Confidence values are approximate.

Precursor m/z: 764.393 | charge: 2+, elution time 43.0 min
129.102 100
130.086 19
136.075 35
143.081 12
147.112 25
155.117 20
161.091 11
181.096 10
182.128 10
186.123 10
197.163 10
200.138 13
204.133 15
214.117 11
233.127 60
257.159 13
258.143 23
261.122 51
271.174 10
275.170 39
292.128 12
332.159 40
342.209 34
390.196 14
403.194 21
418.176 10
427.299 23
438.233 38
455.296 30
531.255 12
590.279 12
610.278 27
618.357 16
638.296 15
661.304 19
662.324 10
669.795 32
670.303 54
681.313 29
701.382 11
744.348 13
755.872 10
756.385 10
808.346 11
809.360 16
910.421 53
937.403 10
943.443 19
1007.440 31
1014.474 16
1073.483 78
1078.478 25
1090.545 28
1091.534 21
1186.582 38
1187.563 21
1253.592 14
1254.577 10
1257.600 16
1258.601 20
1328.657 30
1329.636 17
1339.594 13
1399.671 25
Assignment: KAAALYTQAGDYQK (99%)
Molecular formula: C68H106N18O22
Monoisotopic mass: 1526.7729 Da
Share of listed intensity explained: 55%
Observed mass: 1526.771 Da
What each peak is: 147.112 y1 +K, 275.170 y2 +Q, 438.233 y3 +Y, 610.278 y5 +GD, 681.313 y6 +A, 910.421 y8 +TQ, 1073.483 y9 +Y, 1186.582 y10 +L, 1257.600 y11 +A, 1328.657 y12 +A, 1399.671 y13 +A, 200.138 b2 +KA, 271.174 b3 +A, 342.209 b4 +A, 455.296 b5 +L, 618.357 b6 +Y, 1090.545 b11, 1253.592 b12 +Y, 129.102 y1-H2O, 130.086 y1-NH3, 257.159 y2-H2O, 258.143 y2-NH3, 182.128 b2-H2O, 427.299 a5, 755.872 p-NH3++, 143.081 internal AA, 214.117 internal AAA, 292.128 internal YQ, 136.075 Y immonium, 1258.601 y11 iso1
Probably co-isolated: STPYAAQM[+15.9949]AAEDAGK (2+), giving 204.133 y2, 390.196 y4, 808.346 y8, 937.403 b9, 1007.440 y10, 1078.478 y11

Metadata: Digestion: trypsin. Run on Q Exactive, fragmented with HCD.